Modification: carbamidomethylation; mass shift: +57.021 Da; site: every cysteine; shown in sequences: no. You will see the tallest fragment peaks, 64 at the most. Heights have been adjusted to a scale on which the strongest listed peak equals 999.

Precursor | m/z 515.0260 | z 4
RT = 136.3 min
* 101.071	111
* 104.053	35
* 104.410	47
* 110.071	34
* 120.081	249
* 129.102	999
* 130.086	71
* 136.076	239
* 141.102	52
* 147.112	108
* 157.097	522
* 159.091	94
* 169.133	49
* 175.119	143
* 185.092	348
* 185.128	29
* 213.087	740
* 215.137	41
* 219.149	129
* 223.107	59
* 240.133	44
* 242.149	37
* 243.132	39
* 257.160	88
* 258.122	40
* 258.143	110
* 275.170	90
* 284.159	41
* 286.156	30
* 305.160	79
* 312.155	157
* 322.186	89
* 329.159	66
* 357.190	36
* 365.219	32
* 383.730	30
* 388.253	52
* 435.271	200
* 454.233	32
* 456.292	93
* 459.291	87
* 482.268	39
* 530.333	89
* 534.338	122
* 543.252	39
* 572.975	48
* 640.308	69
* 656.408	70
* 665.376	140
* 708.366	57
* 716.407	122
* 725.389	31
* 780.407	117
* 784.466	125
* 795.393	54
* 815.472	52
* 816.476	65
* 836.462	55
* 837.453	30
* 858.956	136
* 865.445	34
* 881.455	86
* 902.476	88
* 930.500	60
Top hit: GVPSPVREPEKTDMVIFR, very strong, 99%
Modified residues: none
Elemental formula: C91H149N25O27S
Theoretical neutral mass: 2056.0775 Da
Precursor mass error: -1.3 ppm
Protein match: Isocitrate dehydrogenase [NADP] (icd, A0ABR4RLH2)
Taxon: Bordetella bronchiseptica
Neutral mass: 2056.075 Da
Matched peaks:
104.053  Imm-M
120.081  Imm-F
129.102  a2
157.097  b2
175.119  y1
185.092  internal-PS
240.133  internal-EK-H2O
258.143  internal-EK
284.159  internal-VPS
305.160  y2-NH3
322.186  y2
435.271  y3
482.268  internal-PVRE
534.338  y4
572.975  y14(3+)
665.376  y5
708.366  internal-PVREPE
780.407  y6
858.956  y14(2+)
881.455  y7
902.476  y15(2+)

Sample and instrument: The specimen is from Bordetella bronchiseptica. Digestion enzyme: trypsin. Source instrument: Q Exactive.